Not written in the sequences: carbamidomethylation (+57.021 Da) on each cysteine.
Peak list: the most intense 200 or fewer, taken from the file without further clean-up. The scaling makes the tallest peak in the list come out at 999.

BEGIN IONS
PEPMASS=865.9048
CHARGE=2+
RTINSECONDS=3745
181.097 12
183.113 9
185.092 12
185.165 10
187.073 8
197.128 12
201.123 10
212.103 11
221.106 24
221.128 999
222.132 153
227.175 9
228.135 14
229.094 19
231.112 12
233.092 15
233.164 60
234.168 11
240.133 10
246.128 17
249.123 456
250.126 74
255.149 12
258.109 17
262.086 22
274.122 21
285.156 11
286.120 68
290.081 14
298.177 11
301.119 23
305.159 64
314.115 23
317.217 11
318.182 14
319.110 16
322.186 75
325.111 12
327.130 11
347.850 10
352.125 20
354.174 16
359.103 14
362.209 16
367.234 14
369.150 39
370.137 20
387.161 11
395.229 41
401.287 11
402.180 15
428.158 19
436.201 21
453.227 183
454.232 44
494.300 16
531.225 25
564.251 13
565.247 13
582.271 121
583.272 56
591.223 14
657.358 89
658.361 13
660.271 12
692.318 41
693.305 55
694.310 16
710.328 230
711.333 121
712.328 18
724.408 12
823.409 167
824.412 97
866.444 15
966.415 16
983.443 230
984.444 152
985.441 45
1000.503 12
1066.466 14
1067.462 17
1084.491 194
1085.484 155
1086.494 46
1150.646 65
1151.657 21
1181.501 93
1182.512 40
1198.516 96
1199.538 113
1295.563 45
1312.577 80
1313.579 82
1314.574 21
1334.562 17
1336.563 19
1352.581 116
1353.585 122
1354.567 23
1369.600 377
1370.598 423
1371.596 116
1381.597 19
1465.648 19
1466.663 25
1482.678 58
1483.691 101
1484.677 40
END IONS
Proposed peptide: TFIGNNTCIQEMFR, 99%
Explained intensity: 78%
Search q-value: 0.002
Neutral mass: 1729.795 Da
Termini: one end was not made by the enzyme
Explained peaks:
a(2): 221.13
a(2) M+1: 222.13
int. NN: 229.09
b(2)-18: 231.11
int. CI-28: 246.13
b(2): 249.12
b(2) M+1: 250.13
int. QE: 258.11
int. TC: 262.09
int. CI: 274.12
int. IGN: 285.16
y(2)-17: 305.16
int. FIG: 318.18
y(2): 322.19
b(3): 362.21
int. GNNT: 387.16
int. CIQ: 402.18
y(3)-17: 436.20
y(3): 453.23
y(3) M+1: 454.23
int. CIQE: 531.23
y(4)-17: 565.25
y(4): 582.27
y(4) M+1: 583.27
y(5)-18: 692.32
y(5)-17: 693.31
y(5)-17 M+1: 694.31
y(5): 710.33
y(5) M+1: 711.33
y(6): 823.41
y(6) M+1: 824.41
y(7)-17: 966.42
y(7): 983.44
y(7) M+1: 984.44
y(7) M+2: 985.44
y(8)-17: 1067.46
y(8): 1084.49
y(9)-17: 1181.50
y(9)-17 M+1: 1182.51
y(10): 1312.58
y(10) M+1: 1313.58
y(10) M+2: 1314.57
y(11)-17: 1352.58
y(11)-17 M+1: 1353.59
y(11): 1369.60
y(11) M+1: 1370.60
y(11) M+2: 1371.60
y(12)-17: 1465.65
y(12)-17 M+1: 1466.66
y(12): 1482.68
y(12) M+1: 1483.69

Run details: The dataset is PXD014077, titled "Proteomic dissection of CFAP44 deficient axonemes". Sample organism: Leishmania mexicana MHOM/GT/2001/U1103. Sample details: strain: MHOM/GT/2001/U1103 Cas9 T7; material: flagellar skeletons (axonemes) of promastigotes; genotype: parental (Cas9 T7); extract: detergent- and salt-insoluble flagellar skeleton fraction. The proteins had been digested by trypsin. Acquisition details: instrument Q Exactive, fragmentation HCD.